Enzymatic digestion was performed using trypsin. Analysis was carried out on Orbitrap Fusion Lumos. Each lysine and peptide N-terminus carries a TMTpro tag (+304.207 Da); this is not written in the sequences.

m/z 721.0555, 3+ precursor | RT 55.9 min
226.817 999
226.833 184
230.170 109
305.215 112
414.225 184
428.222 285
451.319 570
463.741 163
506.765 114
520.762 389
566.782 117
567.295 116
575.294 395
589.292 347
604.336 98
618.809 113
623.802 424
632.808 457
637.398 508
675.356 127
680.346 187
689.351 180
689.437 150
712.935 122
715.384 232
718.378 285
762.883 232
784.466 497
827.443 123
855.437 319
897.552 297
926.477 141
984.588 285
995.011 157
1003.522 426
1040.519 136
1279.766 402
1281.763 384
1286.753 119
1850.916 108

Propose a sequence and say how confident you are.
1. NNAGGHANHSLFWK, high, 99%

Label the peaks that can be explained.
- whole tag, 305.215
- b6^2, 428.222
- y1, 451.319
- b7^2, 463.741
- b8^2, 520.762
- b9^2, 589.292
- b3, 604.336
- b10-H2O^2, 623.802
- b10^2, 632.808
- y2, 637.398
- b11-H2O^2, 680.346
- b11^2, 689.351
- precursor-NH3^3, 715.384
- b5, 718.378
- b12^2, 762.883
- y3, 784.466
- a6, 827.443
- b6, 855.437
- y4, 897.552
- b7, 926.477
- y5, 984.588
- b8, 1040.519

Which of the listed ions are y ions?
y1, y2, y3, y4 and y5.

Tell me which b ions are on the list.
b3, b5, b6, b7, b8, b9, b10, b11 and b12.

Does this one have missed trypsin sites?
Missed cleavages: none.